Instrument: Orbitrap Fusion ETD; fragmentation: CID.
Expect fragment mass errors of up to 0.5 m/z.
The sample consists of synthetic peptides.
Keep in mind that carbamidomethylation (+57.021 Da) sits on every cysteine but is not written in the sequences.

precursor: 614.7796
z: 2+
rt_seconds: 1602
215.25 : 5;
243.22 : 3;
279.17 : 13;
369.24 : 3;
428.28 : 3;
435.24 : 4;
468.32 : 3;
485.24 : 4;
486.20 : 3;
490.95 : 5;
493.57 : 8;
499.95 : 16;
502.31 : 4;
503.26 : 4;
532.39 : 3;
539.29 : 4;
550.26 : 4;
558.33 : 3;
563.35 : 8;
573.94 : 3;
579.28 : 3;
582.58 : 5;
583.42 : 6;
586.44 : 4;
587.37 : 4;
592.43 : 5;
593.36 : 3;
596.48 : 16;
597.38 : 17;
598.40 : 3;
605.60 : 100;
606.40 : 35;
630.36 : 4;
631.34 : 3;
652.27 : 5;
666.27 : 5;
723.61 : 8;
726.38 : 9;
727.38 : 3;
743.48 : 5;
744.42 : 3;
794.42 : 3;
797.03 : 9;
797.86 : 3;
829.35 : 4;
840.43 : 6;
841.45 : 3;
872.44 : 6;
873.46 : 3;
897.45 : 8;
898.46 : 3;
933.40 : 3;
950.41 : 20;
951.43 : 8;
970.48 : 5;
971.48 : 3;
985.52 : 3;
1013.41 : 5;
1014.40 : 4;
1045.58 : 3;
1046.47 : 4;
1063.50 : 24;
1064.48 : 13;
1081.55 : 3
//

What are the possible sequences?
DDTGNYKGVLM[+15.9949]
P(correct): 99%

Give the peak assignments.
y(2) (279.17), y(4) (435.24), b(5)-H2O (485.24), y(9)²⁺ (499.95), y(5) (563.35), parent-H2O²⁺ (605.60), b(6) (666.27), y(6) (726.38), y(6) isotope (727.38), b(7) (794.42), y(7) (840.43), y(7) isotope (841.45), y(8) (897.45), y(8) isotope (898.46), b(9)-NH3 (933.40), b(9) (950.41), b(9) isotope (951.43), b(10)-H2O (1045.58), b(10)-NH3 (1046.47), b(10) (1063.50), b(10) isotope (1064.48)

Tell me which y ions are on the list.
y2, y4, y5, y6, y7, y8 and y9.

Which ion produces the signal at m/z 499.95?
That's y(9)²⁺ at m/z 499.95, in other words the last 9 residues (TGNYKGVLM), charge 2+.

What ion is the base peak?
m/z: 605.60 | Ion: parent-H2O²⁺ | Description: the whole peptide after loss of water